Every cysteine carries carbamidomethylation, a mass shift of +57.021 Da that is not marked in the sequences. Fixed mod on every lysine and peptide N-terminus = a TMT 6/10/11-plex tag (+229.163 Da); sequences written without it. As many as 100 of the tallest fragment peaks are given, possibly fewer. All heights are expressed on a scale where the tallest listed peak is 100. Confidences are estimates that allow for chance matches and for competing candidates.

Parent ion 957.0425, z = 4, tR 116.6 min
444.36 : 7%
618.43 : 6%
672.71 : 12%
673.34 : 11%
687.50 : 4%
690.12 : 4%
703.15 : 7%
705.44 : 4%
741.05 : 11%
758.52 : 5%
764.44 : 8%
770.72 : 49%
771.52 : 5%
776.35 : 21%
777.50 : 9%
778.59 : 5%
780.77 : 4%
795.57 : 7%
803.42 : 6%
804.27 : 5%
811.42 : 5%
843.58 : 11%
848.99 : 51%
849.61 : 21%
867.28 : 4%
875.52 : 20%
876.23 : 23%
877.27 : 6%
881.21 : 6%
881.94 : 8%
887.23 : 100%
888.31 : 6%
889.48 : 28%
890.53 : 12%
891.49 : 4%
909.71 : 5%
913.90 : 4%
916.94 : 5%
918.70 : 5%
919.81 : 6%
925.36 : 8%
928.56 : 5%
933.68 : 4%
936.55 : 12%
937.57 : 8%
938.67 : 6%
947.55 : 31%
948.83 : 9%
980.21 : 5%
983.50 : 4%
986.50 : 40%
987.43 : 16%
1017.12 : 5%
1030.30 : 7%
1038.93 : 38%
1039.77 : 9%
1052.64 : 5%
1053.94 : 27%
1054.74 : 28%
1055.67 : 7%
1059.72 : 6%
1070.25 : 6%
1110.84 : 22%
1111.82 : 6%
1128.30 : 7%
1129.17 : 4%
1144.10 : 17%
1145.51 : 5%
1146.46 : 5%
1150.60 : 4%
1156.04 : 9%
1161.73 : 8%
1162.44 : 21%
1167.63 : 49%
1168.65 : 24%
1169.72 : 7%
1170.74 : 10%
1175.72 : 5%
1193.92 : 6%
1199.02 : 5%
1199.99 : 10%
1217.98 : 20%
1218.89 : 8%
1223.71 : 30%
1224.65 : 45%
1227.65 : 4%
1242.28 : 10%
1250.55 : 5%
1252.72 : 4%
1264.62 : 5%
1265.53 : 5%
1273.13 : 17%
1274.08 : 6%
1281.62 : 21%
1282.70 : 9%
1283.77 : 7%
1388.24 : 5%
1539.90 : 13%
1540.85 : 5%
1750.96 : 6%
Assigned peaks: 887.23 y19^3+ | 848.99 y18^3+ | 770.72 y11^2+ | 1167.63 b9 | 1224.65 y17^2+ | 986.50 y8 | 1038.93 b15^2+ | 947.55 b20^3+ | 889.48 y7 | 1168.65 b9 isotope | 1110.84 y15^2+ | 776.35 b6 | 1281.62 b10 | 875.52 y13^2+ | 1217.98 b27^3+ | 1144.10 b17^2+ | 1273.13 y18^2+ | 987.43 y8 isotope | 1539.90 y11 | 890.53 y7 isotope | 672.71 y9^2+ | 673.34 y5 | 741.05 y15^3+ | 777.50 b6 isotope | 1282.70 b10 isotope | 444.36 b2 | 618.43 b4 | 758.52 b6-18 | 1052.64 b8 | 1540.85 y11 isotope | 1264.62 b10-17 | 687.50 b5-18 | 705.44 b5
First choice: ITSSSAIYDNPNLIKPIPVKPSENQQQR, firm
Modifications: only the fixed ones
Monoisotopic mass: 3824.1405 Da
Precursor mass error: +0.1 ppm
Share of listed intensity explained: 58%
Bonds covered: 16 of 27
Measured neutral mass: 3824.141 Da

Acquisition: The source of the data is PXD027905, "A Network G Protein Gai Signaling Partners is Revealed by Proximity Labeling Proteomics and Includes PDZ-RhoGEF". The material is from Homo sapiens. Proteolysis was carried out with trypsin. These are CID spectra acquired on Orbitrap Fusion. MS2 resolution: low (0.5 m/z tolerance).